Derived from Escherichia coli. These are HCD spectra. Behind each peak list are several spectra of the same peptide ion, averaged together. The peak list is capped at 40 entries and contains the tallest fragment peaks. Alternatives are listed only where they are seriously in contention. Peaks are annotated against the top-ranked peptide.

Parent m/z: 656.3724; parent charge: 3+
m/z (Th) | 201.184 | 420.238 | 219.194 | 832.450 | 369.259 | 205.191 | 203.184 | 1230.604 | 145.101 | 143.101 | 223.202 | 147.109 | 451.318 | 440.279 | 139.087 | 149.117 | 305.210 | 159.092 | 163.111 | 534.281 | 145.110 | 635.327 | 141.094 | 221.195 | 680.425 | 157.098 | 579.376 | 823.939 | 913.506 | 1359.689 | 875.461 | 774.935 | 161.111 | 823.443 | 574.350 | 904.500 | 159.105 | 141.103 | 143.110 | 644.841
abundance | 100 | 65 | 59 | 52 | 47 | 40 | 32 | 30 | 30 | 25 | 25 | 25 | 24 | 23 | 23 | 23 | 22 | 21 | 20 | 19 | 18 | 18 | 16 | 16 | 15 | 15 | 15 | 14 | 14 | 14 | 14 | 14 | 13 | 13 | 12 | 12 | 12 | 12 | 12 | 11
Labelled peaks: cleaved tag (305.21), b1^2 (369.26), y10 (1230.60)
Candidate: (itraq8)-K(itraq8)PIC(cam)VESC(cam)PLR, about even